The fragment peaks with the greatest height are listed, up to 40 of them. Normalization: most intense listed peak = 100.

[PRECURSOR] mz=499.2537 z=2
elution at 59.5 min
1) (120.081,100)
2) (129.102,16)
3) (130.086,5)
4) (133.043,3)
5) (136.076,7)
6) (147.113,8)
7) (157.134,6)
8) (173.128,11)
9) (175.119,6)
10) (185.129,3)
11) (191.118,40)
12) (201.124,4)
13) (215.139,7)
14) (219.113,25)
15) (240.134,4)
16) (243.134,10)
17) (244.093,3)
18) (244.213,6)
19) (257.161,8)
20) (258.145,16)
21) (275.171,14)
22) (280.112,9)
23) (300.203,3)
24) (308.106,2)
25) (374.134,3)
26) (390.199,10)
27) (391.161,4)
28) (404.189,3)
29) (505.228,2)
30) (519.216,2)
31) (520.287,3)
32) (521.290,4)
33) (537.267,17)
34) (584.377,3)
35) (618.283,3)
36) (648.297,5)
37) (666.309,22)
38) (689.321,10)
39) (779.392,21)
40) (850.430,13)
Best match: FAIEFDQK (0.99)
Modified residues: none; Formula: C47H68N10O14; Mass error: +1.2 ppm; Matched intensity: 80%; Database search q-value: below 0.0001; Protein: Dynamin-1-like protein, putative (EHI_013180, C4LX84); Residues: 312-319; Species: Entamoeba histolytica
Identified fragments: y1 +K 147.113, y2 +Q 275.171, y3 +D 390.199, y4 +F 537.267, y5 +E 666.309, y6 +I 779.392, y7 +A 850.430, b2 +FA 219.113, y1-18 129.102, y1-17 130.086, y2-18 257.161, y2-17 258.145, y5-18 648.297, a2 191.118, int(AI-28) 157.134, int(AI) 185.129, int(IE-28) 215.139, int(IE) 243.134, int(DQ) 244.093, int(FDQ) 391.161, int(IEFD) 505.228, imm. F 120.081

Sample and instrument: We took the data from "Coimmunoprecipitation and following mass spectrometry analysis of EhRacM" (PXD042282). Species of origin: Entamoeba histolytica HM-1:IMSS. Experimental condition: strain: HM-1:IMSS; material: trophozoites; genotype: HA-EhRacM overexpression; treatment: DSP crosslinking; medium: BIS medium; extract: anti-HA co-immunoprecipitation eluate. The proteins underwent trypsin digestion. Instrument = Orbitrap Fusion Lumos.